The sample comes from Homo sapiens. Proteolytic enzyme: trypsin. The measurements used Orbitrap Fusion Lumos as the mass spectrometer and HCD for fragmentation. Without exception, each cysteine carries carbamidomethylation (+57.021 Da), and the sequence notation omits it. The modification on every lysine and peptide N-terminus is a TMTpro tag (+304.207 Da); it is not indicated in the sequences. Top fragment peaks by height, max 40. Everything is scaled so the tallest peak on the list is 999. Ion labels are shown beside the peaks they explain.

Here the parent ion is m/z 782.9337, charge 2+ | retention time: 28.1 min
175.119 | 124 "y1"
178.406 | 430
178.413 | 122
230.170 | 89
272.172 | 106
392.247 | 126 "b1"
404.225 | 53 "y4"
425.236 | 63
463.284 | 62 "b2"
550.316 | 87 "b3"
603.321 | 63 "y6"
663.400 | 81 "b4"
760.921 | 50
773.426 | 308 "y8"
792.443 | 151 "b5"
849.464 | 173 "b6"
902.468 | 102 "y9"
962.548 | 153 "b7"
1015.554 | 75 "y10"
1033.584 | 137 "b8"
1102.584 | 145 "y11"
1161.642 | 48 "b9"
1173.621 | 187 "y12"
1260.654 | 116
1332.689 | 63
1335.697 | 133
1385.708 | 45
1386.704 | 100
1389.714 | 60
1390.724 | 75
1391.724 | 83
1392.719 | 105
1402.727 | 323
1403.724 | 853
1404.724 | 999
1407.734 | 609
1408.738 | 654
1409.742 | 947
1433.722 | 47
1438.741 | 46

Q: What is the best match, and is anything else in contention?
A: SASLEGLAQTAGR
Posterior probability: 99%

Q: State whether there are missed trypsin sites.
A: Missed cleavages: none.

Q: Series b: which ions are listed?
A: b1, b2, b3, b4, b5, b6, b7, b8 and b9.